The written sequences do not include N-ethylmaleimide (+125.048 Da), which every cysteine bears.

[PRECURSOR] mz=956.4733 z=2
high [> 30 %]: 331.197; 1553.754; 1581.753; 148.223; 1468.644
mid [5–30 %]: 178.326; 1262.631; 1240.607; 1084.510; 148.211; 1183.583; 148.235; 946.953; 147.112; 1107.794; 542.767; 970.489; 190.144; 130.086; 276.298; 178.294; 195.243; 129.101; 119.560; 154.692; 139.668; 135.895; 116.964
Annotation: y1 147.112, y3 331.197, b9 970.489, b10 1084.510, b10(2+) 542.767, b11 1183.583, b12 1240.607, b13 1468.644, b14 1581.753, y1-18 129.101, y1-17 130.086, a14 1553.754
Likeliest peptide: RGSLGGTCLNVGCIPSK
Confidence: 90%
Elemental formula: C80H134N24O26S2
Calculated mass: 1910.9343 Da
Intensity explained: 62%
Stretches of unproven order: R1-L9, P15-S16

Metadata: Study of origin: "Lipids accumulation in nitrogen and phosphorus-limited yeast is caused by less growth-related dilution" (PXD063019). The study's record names Yarrowia lipolytica and Rhodotorula toruloides. Sample details: strain: IFO0880; material: cells; method: label-free data-dependent acquisition, Orbitrap Fusion Lumos. The digest was prepared with trypsin. Fragmentation was done with HCD.